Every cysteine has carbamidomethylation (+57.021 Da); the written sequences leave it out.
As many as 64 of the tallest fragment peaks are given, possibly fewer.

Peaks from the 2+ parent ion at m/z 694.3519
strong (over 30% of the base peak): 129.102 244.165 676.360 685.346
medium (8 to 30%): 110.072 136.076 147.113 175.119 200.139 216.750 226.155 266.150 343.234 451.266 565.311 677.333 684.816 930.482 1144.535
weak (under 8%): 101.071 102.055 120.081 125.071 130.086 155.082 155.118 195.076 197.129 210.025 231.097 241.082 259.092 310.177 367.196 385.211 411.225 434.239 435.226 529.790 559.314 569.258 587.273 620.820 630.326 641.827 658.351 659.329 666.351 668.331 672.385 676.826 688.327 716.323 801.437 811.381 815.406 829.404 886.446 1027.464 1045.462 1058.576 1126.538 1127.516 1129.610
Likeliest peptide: EEAKEEISEVPK, 0.99
Mods: none | Calculated monoisotopic mass: 1386.6878 Da | Error: +1.0 ppm | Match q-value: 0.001 | Source protein: SWI/SNF complex subunit SMARCC2 (Smarcc2, Q6PDG5) | Taxon: Mus musculus | Precursor neutral mass: 1386.689 Da
Identified fragments: 244.165 = y2, 129.102 = y1-H2O, 685.346 = prec-H2O++, 147.113 = y1, 565.311 = y10++, 226.155 = y2-H2O, 930.482 = y8, 1144.535 = b10, 200.139 = internal AK, 343.234 = y3, 259.092 = b2, 801.437 = y7, 130.086 = y1-NH3, 529.790 = y9++, 1045.462 = b9, 1126.538 = b10-H2O, 559.314 = y5, 569.258 = b5-H2O, 231.097 = a2, 1129.610 = y10, 241.082 = b2-H2O, 672.385 = y6, 587.273 = b5, 829.404 = b7, 1027.464 = b9-H2O, 1127.516 = b10-NH3, 811.381 = b7-H2O, 716.323 = b6, 1058.576 = y9, 102.055 = a1, 197.129 = internal VP, 620.820 = y11-H2O++

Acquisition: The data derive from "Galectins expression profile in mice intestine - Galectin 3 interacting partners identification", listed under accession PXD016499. Sample organism: Mus musculus. Recorded for this sample: strain: C57BL/6; material: jejunum enterocytes. Peptides were generated by digestion with trypsin. Fragmentation by HCD.